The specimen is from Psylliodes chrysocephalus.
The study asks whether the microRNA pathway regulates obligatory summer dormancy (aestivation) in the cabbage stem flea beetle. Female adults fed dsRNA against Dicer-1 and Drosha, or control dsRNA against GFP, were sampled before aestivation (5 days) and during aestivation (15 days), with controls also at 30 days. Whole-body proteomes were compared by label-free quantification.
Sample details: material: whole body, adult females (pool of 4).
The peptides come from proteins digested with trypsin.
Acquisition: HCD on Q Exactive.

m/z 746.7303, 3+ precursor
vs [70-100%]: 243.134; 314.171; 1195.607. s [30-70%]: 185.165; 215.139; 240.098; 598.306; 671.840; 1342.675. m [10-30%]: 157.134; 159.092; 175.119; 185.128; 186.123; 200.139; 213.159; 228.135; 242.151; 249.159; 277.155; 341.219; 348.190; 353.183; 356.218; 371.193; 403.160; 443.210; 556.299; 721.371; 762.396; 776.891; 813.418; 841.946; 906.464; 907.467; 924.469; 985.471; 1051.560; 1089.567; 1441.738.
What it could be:
- IEALELQVFPLGDHSQISNK (99%)
Modifications: none; Formula: C100H160N26O32; Monoisotopic mass: 2237.1692 Da; Precursor mass error: -0.1 ppm; Share of listed intensity explained: 71%; Bonds covered: 10 of 19; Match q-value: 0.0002; Protein: Dynactin subunit 3 (PSYICH_LOCUS9929, A0A9P0GBA9); Precursor neutral mass: 2237.169 Da
Annotation: 157.134 is int(AL-CO) | 185.128 is int(AL) | 200.139 is int(QV-CO) | 215.139 is a(2)+ | 228.135 is int(QV) | 242.151 is int(LQ) | 243.134 is b(2)+ | 314.171 is b(3)+ | 341.219 is int(LQV) | 348.190 is y(3)+ | 353.183 is int(ELQ-H2O) | 356.218 is int(LEL) | 371.193 is int(ELQ) | 443.210 is int(EALE) | 556.299 is b(5)+ | 598.306 is y(11)++ | 671.840 is y(12)++ | 721.371 is y(13)++ | 776.891 is y(14)-NH3++ | 813.418 is y(7)+ | 841.946 is y(15)++ | 906.464 is y(16)++ | 985.471 is y(9)+ | 1195.607 is y(11)+ | 1342.675 is y(12)+ | 1441.738 is y(13)+